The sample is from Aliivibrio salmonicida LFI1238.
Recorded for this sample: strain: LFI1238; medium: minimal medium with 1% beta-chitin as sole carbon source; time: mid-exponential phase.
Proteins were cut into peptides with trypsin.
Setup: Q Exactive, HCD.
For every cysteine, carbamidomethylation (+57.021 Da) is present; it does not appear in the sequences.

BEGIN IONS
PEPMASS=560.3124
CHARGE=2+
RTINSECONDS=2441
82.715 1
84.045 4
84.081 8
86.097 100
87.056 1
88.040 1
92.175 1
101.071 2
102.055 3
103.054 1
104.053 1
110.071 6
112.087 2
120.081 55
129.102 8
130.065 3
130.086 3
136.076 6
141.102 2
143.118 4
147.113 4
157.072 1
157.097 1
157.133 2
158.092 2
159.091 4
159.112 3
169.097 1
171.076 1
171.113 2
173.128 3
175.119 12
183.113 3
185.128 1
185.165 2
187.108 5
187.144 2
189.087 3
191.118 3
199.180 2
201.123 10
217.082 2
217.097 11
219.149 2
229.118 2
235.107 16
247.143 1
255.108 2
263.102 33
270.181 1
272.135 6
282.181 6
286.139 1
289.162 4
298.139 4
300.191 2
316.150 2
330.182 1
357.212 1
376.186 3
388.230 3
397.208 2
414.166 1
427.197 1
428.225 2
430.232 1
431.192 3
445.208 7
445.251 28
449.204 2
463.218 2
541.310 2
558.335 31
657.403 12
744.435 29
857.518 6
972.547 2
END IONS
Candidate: FDISVIGVNR (0.99)
Mods: none
Chemical formula: C50H82N14O15
Mass error: +1.6 ppm
Matched intensity: 81%
Bonds covered: 9 of 9
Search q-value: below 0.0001
Protein match: NAD kinase (nadK, B6EKA4)
Residues: 90-99
Organism: Aliivibrio salmonicida
Precursor neutral mass: 1118.610 Da
Order not fixed by the main ion series: none
Assignments:
* 175.119 = y1
* 289.162 = y2
* 388.230 = y3
* 445.251 = y4
* 558.335 = y5
* 657.403 = y6
* 744.435 = y7
* 857.518 = y8
* 972.547 = y9
* 263.102 = b2
* 376.186 = b3
* 463.218 = b4
* 158.092 = y1-NH3
* 272.135 = y2-NH3
* 428.225 = y4-NH3
* 541.310 = y5-NH3
* 445.208 = b4-H2O
* 235.107 = a2
* 129.102 = GV-CO internal
* 143.118 = IG-CO internal
* 157.097 = GV internal
* 159.112 = SV-CO internal
* 169.097 = SV-H2O internal
* 171.113 = IG internal
* 173.128 = IS-CO internal
* 183.113 = IS-H2O internal
* 187.108 = SV internal
* 201.123 = IS internal
* 229.118 = DI internal
* 270.181 = VIG internal
* 282.181 = ISV-H2O internal
* 298.139 = DIS-H2O internal
* 300.191 = ISV internal
* 316.150 = DIS internal
* 357.212 = SVIG internal
* 86.097 = Imm-L/I
* 87.056 = Imm-N
* 88.040 = Imm-D
* 112.087 = Imm-R-NH3
* 120.081 = Imm-F